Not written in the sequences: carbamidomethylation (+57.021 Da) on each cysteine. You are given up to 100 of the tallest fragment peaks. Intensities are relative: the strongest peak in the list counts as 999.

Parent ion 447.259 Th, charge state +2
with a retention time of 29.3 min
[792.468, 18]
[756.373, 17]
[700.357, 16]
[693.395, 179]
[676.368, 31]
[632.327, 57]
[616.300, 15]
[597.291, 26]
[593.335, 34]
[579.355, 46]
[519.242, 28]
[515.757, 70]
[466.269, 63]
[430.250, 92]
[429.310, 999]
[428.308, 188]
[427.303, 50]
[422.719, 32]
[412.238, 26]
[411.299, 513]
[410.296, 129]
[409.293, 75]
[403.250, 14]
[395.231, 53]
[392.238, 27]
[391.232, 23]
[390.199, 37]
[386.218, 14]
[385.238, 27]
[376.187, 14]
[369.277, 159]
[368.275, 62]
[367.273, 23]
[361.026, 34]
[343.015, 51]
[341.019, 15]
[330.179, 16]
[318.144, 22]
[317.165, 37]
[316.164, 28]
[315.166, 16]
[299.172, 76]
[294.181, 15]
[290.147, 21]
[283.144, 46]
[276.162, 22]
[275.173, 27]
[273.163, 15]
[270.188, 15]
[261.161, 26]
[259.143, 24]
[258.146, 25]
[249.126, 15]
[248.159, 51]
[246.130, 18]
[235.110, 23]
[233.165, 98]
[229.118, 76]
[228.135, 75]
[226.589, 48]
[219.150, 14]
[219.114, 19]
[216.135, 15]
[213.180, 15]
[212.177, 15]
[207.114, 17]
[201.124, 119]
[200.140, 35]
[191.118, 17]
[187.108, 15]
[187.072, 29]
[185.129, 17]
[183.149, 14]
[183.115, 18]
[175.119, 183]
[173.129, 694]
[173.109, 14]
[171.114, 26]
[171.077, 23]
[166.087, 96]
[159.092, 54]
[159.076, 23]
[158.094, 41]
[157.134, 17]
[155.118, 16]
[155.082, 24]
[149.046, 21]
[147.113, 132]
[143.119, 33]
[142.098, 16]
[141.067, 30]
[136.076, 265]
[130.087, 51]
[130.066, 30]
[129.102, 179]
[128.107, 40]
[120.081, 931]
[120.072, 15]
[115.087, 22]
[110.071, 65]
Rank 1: TVNLAFTK [0.99]
Modified residues: none
Formula: C41H68N10O12
Explained intensity: 35%
Measured neutral mass: 892.503 Da
Fragment ions: 147.113 -> y1, 248.159 -> y2, 395.231 -> y3, 466.269 -> y4, 579.355 -> y5, 693.395 -> y6, 792.468 -> y7, 201.124 -> b2, 315.166 -> b3, 129.102 -> y1-H2O, 130.087 -> y1-NH3, 676.368 -> y6-NH3, 183.115 -> b2-H2O, 173.129 -> a2, 299.172 -> internal-NLA, 120.081 -> imm F

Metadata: The specimen is from Arabidopsis thaliana. Sample details: strain: Col-0; genotype: wild type; treatment: 15N metabolic labelling. Enzyme used for proteolysis: trypsin. Fragmentation was carried out by HCD, with Orbitrap Exploris 240 as the instrument.